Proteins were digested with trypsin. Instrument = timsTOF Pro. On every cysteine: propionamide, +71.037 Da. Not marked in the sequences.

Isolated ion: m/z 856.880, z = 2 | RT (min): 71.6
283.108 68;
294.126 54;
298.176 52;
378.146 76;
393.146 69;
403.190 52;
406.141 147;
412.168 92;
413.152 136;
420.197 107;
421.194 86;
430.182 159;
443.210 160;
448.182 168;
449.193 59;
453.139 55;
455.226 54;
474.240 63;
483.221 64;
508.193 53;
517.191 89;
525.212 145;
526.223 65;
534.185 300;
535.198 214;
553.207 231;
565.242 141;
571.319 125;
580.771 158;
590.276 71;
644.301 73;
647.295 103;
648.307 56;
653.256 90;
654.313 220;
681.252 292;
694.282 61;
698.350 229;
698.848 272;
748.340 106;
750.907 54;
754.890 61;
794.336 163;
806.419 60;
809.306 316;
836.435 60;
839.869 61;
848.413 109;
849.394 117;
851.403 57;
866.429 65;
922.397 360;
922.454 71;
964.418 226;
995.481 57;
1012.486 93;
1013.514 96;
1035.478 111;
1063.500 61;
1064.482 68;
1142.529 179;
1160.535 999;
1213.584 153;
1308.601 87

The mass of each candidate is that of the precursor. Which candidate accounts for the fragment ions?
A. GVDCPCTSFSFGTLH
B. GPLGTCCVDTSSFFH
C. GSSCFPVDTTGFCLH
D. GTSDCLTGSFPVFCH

C
b and y ions matched in the spectrum: 0 for A, 0 for B, 12 for C and 1 for D.

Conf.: 99%
Annotation:
ion	m/z
y3	443.210
y4	590.276
y5	647.295
y6	748.340
y7	849.394
y8	964.418
y9	1063.500
y10	1160.535
y10^2	580.771
y11^2	654.313
b4	406.141
b5	553.207
y10-H2O	1142.529
b5-H2O	535.198
a4	378.146
a5	525.212